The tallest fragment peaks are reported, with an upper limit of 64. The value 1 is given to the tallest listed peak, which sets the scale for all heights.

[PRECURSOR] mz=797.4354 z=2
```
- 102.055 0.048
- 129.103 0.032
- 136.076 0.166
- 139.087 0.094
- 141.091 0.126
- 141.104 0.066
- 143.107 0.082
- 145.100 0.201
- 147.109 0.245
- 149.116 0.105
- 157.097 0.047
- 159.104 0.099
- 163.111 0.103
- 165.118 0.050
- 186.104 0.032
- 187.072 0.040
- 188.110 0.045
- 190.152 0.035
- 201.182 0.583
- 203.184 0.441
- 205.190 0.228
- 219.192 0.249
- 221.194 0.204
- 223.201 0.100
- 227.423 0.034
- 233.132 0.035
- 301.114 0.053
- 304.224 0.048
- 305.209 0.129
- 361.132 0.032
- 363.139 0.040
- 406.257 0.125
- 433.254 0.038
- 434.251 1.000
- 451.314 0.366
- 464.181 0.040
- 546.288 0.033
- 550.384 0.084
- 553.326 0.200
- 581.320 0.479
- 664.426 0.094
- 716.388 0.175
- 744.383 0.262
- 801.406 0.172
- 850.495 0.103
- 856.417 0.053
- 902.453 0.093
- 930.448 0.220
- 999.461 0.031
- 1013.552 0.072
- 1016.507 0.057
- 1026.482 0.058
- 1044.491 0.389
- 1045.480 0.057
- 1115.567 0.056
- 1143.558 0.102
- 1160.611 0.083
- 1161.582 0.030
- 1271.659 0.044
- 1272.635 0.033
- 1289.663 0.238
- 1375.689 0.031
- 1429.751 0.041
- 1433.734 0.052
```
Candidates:
- [iTRAQ8plex]-EFYGENVK[iTRAQ8plex]	99%
Modified residues: an iTRAQ 8-plex tag on the N-terminus and an iTRAQ 8-plex tag on K8
Intensity explained: 53%
Bonds covered: 7 of 7
Order not shown by the fragments: none
Assigned peaks: b1 at 434.251 | b2 at 581.320 | b6 at 1044.491 | y1 at 451.314 | b3 at 744.383 | b5 at 930.448 | a2 at 553.326 | a3 at 716.388 | b4 at 801.406 | imm Y at 136.076 | whole tag at 305.209 | a1 at 406.257 | y5 at 850.495 | b7 at 1143.558 | y3 at 664.426 | a5 at 902.453 | y2 at 550.384 | y7 at 1160.611 | y6 at 1013.552 | b6-H2O at 1026.482 | a7 at 1115.567 | int GEN at 301.114 | imm E at 102.055 | int GE at 187.072

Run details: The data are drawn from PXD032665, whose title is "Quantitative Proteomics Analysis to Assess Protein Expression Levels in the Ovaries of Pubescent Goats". organism=Capra hircus. The sample: strain: Anhui white goat; material: ovary; itraq mix: prepubertal and pubertal ovaries. The proteins had been digested by trypsin. Instrument = Q Exactive HF.